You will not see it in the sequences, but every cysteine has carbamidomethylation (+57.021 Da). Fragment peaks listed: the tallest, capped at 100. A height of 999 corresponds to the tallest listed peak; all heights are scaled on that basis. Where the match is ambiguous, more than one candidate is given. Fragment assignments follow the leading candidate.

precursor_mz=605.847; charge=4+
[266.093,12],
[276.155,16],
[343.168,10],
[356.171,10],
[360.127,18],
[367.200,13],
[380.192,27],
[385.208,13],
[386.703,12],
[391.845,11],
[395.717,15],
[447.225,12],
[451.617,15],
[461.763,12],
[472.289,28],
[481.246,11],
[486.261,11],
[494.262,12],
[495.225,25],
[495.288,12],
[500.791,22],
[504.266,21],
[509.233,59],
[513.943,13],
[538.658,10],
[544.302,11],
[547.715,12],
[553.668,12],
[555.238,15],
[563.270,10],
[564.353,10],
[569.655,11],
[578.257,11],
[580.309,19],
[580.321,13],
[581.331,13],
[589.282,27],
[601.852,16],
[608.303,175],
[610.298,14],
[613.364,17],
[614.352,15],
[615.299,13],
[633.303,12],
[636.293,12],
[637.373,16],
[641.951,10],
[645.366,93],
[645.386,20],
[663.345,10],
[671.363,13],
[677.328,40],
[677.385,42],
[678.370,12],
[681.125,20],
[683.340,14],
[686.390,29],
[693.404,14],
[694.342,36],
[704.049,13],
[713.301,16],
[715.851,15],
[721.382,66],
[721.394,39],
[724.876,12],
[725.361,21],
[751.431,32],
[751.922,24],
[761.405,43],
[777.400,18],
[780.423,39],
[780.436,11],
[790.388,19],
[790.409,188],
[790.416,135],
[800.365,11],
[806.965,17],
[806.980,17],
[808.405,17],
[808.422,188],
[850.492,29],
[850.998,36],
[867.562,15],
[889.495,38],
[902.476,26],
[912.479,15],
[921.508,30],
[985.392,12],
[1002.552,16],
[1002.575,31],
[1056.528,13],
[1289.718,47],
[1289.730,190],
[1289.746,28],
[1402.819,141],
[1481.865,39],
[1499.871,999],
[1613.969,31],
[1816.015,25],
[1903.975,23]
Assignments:
y2 +EK 276.155
y4 +DI 504.266
y5 +E 633.303
y6 +K 761.405
y7 +K 889.495
y8 +I 1002.575
y10²⁺ +SI 601.852
y11 +S 1289.730
y11²⁺ 645.366
y12 +I 1402.819
y13 +P 1499.871
y14²⁺ +L 806.980
y15²⁺ +S 850.492
b3 +IHE 380.192
b4 +E 509.233
b5 +V 608.303
b6 +L 721.394
b7 +S 808.422
b8 +L 921.508
y4-H2O 486.261
y5-H2O 615.299
y12-NH3²⁺ 693.404
y13-H2O 1481.865
b7-H2O 790.409
a5 580.309
a7 780.423
int. PISS 385.208
y15²⁺ isotope 850.998
Suggested sequence: IHEEVLSLPISSIIKKEDIEK (confidence 99%)
Mods: none
Elemental formula: C109H186N26O35
Theoretical neutral mass: 2419.3574 Da
Explained intensity: 64%
Bond coverage: 15 of 20
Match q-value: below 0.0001
From protein: DegT/DnrJ/EryC1/StrS family aminotransferase (D1632_03530, A0A3M7LEC1)
Species: Chryseobacterium nematophagum
Neutral mass: 2419.359 Da
Residues whose order the peaks leave open: I1-E3, S12-I13, D18-I19, E20-K21

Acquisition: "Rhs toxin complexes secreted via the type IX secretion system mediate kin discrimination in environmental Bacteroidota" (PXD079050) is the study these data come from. Biological source: Chryseobacterium nematophagum. Recorded for this sample: material: culture supernatant (secreted proteins); time: overnight culture; extract: TCA precipitation. The digesting enzyme was trypsin. Recorded on timsTOF HT.